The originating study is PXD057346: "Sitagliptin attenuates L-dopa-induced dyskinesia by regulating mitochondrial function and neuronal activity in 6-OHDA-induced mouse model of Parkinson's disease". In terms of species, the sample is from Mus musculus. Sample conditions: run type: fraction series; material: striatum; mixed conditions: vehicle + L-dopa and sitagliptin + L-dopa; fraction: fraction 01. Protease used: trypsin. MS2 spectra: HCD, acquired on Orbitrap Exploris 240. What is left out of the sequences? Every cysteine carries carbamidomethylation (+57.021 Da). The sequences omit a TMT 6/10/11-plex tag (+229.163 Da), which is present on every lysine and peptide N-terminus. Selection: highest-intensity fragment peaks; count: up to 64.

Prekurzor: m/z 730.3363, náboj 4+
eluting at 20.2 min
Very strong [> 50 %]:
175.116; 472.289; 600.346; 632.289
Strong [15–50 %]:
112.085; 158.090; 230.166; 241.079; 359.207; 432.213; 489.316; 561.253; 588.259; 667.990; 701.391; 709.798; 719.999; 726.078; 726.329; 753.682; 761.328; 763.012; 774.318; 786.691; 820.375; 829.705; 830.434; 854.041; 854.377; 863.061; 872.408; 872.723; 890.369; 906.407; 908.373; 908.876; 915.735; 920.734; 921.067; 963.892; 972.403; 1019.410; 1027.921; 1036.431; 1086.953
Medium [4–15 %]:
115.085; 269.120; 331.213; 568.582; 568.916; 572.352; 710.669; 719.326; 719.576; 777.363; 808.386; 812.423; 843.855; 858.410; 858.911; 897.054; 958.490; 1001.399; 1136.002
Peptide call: ELQETQQERENEREEEAEQER (98%)
Mods: only the fixed ones | Intensity explained: 71% | Cleavages seen: 16 of 20 | Protein's organism: Mus musculus | Observed mass: 2917.316 Da | Order not shown by the fragments: E4-T5, Q7-E8, N11-E12, Q19-E20
Assignments:
  175.116 y1
  600.346 b3
  472.289 b2
  632.289 y5
  359.207 b1
  1019.410 y8
  761.328 y6
  854.377 y20^3+i
  432.213 y3
  230.166 whole tag
  726.078 precursor-17^4
  709.798 y11^2
  908.876 y14-17^2+i
  872.408 b12^2
  763.012 b16^3
  890.369 y7
  829.705 b18^3
  588.259 y9^2
  112.085 Imm-R-17
  908.373 y14-17^2
  972.403 y15-17^2
  786.691 b17^3
  726.329 precursor-17^4+i
  854.041 y20^3
  158.090 y1-17
  1036.431 y16-17^2
  774.318 y12^2
  830.434 b5
  1086.953 y17-17^2
  561.253 y4
  719.999 b15^3
  812.423 b5-18
  843.855 y13-17^2
  568.916 y13^3+i
  331.213 a1
  958.490 b6
  1001.399 y8-18
  572.352 a3
  568.582 y13^3